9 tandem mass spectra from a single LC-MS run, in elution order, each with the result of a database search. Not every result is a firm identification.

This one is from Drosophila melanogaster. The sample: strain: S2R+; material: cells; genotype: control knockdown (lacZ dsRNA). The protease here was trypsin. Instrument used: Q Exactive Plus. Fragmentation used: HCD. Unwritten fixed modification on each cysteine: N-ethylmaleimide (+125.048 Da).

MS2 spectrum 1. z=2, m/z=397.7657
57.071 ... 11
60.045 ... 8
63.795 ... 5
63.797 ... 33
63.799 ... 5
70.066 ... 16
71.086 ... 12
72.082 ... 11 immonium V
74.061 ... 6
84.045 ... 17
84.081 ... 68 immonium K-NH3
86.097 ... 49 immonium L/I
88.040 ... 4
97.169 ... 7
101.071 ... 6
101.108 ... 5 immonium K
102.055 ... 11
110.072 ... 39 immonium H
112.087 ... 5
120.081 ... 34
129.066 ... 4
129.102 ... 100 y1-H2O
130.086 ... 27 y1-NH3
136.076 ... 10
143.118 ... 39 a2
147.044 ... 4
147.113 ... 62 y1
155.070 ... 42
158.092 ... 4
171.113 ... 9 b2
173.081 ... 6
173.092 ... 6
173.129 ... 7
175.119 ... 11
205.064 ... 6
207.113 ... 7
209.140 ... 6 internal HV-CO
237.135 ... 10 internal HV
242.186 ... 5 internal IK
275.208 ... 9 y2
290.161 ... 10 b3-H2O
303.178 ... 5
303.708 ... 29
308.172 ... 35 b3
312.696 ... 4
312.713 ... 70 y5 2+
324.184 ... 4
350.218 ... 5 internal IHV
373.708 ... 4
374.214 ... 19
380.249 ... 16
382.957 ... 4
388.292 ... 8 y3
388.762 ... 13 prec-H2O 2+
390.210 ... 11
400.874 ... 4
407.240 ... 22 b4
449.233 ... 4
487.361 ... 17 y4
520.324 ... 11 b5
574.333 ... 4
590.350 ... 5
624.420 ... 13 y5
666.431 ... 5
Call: GIHVIKK [80%]; another sequence or form [20%]
Observed mass: 793.517 Da

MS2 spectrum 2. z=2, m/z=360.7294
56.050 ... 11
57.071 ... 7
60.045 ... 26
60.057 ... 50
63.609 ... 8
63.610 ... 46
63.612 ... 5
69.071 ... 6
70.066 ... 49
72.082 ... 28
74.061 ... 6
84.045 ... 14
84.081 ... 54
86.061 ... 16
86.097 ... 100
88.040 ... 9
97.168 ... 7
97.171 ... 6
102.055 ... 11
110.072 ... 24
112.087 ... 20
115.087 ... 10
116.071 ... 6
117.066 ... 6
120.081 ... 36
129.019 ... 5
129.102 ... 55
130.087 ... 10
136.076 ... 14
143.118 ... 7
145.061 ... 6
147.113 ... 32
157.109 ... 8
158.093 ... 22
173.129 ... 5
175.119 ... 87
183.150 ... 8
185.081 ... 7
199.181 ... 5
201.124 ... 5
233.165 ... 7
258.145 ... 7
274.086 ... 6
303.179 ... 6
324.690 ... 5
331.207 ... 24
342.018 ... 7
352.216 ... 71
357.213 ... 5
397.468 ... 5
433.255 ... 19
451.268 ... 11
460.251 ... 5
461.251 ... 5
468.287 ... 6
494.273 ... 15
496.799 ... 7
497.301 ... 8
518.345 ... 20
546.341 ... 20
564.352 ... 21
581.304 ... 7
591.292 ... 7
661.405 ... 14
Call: unknown
Observed mass: 719.444 Da

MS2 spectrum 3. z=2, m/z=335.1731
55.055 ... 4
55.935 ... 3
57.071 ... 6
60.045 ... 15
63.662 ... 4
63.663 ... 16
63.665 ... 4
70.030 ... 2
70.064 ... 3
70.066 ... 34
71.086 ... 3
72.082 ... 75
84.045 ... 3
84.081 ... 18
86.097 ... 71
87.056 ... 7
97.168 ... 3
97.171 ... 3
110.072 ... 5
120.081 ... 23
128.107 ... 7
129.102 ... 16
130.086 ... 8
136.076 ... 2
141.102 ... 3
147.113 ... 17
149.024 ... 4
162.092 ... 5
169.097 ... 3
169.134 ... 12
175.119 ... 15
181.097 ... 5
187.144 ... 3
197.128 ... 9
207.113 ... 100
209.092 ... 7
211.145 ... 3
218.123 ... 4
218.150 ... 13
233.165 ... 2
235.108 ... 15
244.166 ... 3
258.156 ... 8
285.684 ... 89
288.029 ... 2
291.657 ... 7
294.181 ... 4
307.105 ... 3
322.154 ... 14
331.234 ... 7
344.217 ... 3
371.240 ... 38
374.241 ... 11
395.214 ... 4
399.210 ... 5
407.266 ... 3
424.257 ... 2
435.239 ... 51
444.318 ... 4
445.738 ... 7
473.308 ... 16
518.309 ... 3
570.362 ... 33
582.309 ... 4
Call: unidentified
Observed mass: 668.332 Da

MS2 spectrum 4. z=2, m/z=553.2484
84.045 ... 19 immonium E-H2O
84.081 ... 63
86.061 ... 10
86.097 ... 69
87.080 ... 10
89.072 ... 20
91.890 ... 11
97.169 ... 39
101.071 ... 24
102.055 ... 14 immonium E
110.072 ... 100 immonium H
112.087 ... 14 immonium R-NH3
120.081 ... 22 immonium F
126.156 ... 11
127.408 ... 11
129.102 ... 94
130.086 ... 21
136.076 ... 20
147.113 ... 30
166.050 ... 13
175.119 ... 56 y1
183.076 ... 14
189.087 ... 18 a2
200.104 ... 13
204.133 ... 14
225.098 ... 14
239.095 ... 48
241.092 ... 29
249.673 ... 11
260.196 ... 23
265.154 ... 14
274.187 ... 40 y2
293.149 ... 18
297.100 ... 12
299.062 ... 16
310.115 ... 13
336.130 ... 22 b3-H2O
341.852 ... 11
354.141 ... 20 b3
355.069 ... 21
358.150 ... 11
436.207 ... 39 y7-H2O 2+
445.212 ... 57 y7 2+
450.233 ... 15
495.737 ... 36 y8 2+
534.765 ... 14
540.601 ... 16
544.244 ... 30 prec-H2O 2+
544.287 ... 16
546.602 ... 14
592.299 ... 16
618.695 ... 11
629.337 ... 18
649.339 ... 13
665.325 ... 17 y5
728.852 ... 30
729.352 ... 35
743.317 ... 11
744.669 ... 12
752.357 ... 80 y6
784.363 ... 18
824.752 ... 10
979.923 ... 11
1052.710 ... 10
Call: DTHSFDEVR [90%]
Organism: Drosophila melanogaster
Observed mass: 1104.482 Da

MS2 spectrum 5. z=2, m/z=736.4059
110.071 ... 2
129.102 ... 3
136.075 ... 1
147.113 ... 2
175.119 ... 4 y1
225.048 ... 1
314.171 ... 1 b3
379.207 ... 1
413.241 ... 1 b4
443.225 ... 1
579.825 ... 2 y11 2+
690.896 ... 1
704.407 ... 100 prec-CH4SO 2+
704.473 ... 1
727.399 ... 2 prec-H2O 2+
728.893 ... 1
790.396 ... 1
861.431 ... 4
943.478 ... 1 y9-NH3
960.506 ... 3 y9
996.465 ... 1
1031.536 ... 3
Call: AIEVVAAVRPSGM(ox)R [90%]
Organism: Drosophila melanogaster
Observed mass: 1470.797 Da
Another precursor seems to contribute: ASVNAAVASGDAAEIK, 2+, precursor 737.38. Ions: y1 147.11, b5 443.23, y8 790.40, y9 861.43, y11 1031.54

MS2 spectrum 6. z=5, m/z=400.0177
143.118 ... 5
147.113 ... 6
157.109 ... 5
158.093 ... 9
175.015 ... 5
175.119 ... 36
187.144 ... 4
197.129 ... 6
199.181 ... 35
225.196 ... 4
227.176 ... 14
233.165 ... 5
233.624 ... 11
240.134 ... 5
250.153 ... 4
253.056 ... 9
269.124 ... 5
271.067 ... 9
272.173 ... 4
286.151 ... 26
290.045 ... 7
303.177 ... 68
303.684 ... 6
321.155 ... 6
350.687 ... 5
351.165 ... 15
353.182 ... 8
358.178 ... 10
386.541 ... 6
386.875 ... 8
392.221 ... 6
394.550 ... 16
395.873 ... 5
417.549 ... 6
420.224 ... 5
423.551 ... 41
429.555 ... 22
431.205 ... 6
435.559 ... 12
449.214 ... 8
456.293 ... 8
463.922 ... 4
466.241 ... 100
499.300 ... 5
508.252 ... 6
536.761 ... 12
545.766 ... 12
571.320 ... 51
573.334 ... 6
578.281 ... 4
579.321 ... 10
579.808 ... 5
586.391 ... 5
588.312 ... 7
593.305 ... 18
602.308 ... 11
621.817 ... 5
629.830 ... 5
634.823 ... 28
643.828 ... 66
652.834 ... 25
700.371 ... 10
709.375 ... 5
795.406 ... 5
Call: no confident match
Observed mass: 1995.052 Da

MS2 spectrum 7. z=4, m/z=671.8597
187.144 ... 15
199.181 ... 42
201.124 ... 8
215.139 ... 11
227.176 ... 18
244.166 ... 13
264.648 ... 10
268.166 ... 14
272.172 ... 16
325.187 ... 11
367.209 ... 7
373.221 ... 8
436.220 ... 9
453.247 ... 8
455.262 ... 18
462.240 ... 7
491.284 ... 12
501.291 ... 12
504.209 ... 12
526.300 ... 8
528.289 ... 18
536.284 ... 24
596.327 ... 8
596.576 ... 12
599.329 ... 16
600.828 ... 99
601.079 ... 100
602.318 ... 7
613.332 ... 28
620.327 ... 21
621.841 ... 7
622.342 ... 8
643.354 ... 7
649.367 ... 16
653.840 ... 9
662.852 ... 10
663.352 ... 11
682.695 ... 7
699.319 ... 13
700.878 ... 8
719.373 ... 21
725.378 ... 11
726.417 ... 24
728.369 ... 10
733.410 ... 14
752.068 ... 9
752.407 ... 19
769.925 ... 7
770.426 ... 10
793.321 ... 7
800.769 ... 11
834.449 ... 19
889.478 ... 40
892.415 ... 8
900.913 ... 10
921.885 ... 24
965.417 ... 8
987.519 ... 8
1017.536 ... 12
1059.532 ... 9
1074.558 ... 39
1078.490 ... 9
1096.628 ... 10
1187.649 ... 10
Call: no confident match
Observed mass: 2683.410 Da
Several fragments fit a peptide of similar m/z: GPLGQYISAPNPK, 2+, precursor 671.36. Ions: y2 244.17, b3 268.17, b4 325.19, b5 453.25, y4 455.26, y5 526.30, y6 613.33, y7 726.42, y8 889.48, y9 1017.54, y10 1074.56, y11 1187.65

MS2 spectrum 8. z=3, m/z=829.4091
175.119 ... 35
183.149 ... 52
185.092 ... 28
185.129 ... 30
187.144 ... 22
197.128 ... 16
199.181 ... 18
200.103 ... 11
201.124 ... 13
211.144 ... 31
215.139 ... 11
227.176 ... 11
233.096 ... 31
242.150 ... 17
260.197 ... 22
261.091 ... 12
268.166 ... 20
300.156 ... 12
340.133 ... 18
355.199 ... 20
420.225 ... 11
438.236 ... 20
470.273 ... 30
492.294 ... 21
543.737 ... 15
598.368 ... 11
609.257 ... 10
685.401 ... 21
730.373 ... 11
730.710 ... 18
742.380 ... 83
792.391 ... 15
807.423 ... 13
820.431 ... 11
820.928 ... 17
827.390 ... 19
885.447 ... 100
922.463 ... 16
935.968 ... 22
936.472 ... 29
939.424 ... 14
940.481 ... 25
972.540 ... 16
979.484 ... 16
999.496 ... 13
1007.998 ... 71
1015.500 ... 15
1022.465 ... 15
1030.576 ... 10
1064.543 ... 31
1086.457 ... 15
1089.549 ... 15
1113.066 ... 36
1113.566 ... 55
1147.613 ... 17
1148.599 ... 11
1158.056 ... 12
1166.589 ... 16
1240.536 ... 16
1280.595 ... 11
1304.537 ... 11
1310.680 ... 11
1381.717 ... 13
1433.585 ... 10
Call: no confident match
Observed mass: 2485.205 Da

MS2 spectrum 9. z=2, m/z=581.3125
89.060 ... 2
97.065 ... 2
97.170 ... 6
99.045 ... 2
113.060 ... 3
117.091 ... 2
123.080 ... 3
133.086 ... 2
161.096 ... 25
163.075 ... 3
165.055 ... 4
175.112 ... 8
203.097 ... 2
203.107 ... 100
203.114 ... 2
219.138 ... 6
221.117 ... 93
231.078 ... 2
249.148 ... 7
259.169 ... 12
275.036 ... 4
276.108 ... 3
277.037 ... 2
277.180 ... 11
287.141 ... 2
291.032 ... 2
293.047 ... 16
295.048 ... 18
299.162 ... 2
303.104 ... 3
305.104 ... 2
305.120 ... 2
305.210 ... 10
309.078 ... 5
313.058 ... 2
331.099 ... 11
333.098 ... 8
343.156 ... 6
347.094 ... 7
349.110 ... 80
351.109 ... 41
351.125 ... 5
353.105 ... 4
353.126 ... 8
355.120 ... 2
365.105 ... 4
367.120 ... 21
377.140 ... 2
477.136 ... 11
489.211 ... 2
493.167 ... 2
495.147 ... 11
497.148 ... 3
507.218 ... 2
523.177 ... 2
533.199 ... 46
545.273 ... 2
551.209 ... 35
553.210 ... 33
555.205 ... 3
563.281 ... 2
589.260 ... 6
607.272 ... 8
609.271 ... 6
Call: not identified
Observed mass: 1160.610 Da